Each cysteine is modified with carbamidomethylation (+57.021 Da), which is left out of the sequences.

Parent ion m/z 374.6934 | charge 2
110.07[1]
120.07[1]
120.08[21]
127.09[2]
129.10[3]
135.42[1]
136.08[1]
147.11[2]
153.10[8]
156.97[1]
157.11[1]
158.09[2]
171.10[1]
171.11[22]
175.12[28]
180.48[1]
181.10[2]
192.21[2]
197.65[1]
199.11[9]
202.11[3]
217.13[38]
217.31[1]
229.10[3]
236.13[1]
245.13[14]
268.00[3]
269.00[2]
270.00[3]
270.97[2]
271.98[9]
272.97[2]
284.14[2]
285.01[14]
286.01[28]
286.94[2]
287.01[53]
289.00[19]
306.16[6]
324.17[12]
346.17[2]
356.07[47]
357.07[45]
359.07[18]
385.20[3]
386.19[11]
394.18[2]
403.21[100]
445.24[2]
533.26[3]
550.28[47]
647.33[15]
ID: TPFPMR (confidence 99%)
PTMs: none
Calculated mass: 747.3738 Da
Mass error: -2.0 ppm
Cleavages seen: 5 of 5
Source protein: Zinc finger and BTB domain-containing protein 5 (ZBTB5, O15062)
Stretches of unproven order: none
Identified fragments:
y1+: 175.12
y2+: 306.16
y3+: 403.21
y4+: 550.28
y5+: 647.33
y5++: 324.17
b2+: 199.11
b3+: 346.17
y1-H2O+: 157.11
y1-NH3+: 158.09
y3-H2O+: 385.20
y3-NH3+: 386.19
y4-NH3+: 533.26
b2-H2O+: 181.10
a2+: 171.11
internal PF-CO: 217.13
internal PM: 229.10
internal PF: 245.13
immonium F: 120.08

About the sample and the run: The sample analysed here came from Homo sapiens. Peptides were generated by digestion with trypsin. Precursor fragmentation: HCD.